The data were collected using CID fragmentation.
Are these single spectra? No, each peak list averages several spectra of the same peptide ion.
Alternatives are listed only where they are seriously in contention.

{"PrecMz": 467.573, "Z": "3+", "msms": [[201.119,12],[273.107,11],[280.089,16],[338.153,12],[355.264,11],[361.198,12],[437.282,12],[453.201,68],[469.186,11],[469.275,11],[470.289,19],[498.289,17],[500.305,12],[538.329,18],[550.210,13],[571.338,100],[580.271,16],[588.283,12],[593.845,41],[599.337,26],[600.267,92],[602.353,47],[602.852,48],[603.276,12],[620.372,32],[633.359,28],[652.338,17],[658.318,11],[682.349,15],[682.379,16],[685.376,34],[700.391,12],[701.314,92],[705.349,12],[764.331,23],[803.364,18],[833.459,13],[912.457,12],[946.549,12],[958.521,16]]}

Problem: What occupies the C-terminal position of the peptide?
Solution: Arginine (R)

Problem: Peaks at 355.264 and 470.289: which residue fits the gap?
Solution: The two peaks differ by 115.025; this matches aspartate (D), residue mass 115.027.

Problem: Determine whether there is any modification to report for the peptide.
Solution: No reportable modification.

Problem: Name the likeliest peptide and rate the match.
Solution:
1) KLIDETTFYDR, secure

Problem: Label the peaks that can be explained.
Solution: 453.201 -> y3, 600.267 -> y4, 701.314 -> y5, 355.264 -> b3, 470.289 -> b4, 599.337 -> b5, 571.338 -> a5

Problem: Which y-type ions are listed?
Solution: y3, y4 and y5.